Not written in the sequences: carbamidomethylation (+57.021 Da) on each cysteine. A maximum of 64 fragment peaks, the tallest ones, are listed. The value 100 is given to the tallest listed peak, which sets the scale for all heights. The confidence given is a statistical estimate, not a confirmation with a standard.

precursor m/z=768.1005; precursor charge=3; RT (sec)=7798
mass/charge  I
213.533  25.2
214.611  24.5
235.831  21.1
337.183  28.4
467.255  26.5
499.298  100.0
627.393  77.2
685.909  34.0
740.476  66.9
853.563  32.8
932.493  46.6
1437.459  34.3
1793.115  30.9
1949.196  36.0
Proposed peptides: {"(pyro)-QELLQHSLPLGSYLLKPVQR": "90%"}
Modifications: cyclisation to pyroglutamate on the N-terminus | Elemental formula: C106H172N28O29 | Error: -2.1 ppm | Intensity explained: 66% | Backbone bonds with an ion: 6 of 19 | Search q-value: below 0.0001 | Protein match: Pleckstrin homology domain-containing family G member 3 (PLEKHG3, A1L390) | Species: Homo sapiens | Residues whose order the peaks leave open: Q1-L4, Q5-L8, P9-Y13, P17-R20
Peak assignments: 467.26 (b4); 499.30 (y4); 627.39 (y5); 685.91 (y12²⁺); 740.48 (y6); 853.56 (y7); 932.49 (b8)

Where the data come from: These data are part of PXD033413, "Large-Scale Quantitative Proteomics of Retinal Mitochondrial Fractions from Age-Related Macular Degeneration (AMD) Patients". Sample species: Homo sapiens. Conditions of this sample: material: retinal pigment epithelium, organelle-enriched fraction; clinical group: no AMD (Minnesota Grading System stage 1). The protease here was trypsin. Tandem mass spectra were obtained on Orbitrap Fusion Lumos.